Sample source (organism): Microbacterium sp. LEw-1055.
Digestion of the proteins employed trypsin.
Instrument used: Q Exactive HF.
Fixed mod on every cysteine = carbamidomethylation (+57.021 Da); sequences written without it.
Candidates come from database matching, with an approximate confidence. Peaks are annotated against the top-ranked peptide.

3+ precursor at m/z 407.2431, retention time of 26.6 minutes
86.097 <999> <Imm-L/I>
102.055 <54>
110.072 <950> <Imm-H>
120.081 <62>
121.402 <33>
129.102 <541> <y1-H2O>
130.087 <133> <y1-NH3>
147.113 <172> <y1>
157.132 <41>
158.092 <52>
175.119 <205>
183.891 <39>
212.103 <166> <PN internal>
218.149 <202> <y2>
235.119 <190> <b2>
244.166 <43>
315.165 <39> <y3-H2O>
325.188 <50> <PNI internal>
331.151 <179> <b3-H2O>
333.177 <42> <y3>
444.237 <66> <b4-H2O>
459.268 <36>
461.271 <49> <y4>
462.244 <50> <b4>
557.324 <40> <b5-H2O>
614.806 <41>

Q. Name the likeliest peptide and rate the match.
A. HPNILAIKDAK [almost certain, 99%]

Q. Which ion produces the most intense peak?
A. The peak at m/z 86.097 is the ion Imm-L/I, which here means the immonium ion of leucine or isoleucine.

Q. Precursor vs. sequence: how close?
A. Computed m/z 407.2434, giving -0.8 ppm error.

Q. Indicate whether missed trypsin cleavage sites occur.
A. Count: 1. Location: after K8.

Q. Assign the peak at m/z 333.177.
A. The peak at m/z 333.177 is y3: the last 3 residues (DAK), charge 1+.